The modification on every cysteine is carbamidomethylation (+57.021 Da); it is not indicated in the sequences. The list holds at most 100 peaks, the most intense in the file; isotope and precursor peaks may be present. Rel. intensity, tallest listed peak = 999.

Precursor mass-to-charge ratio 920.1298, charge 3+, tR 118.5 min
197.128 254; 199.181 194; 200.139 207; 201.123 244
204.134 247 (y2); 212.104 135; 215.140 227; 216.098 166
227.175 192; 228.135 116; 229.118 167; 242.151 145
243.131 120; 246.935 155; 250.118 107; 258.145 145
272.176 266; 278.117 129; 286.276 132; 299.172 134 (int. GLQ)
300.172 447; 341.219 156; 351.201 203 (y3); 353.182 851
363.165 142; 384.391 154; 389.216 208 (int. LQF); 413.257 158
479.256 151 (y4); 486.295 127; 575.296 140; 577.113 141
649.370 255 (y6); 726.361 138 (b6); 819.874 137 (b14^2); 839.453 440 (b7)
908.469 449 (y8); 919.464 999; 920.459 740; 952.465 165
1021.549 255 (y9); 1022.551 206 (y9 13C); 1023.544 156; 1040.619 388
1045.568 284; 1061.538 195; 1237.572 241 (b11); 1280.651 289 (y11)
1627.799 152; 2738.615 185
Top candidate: FVHLDNLPEDGLQCVLCVGLQFGK (confidence 90%)
PTMs: only the fixed ones | Precursor error: +2.1 ppm | Backbone bonds with an ion: 11 of 23 | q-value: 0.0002 | From protein: Zinc finger protein 638 (ZNF638, Q14966) | Location: 1010-1033 | Order not shown by the fragments: F1-N6, P8-G11, L12-Q13, C17-V18, G19-L20, G23-K24

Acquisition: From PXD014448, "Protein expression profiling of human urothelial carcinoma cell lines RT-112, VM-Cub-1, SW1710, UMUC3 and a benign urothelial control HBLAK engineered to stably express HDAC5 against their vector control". Sample from Homo sapiens. Sample details: strain: RT-112; material: cultured cells; genotype: empty vector control; health: urothelial carcinoma; medium: DMEM GlutaMAX with 10% fetal calf serum. Proteolysis was carried out with trypsin. Instrument and fragmentation method: Q Exactive, HCD.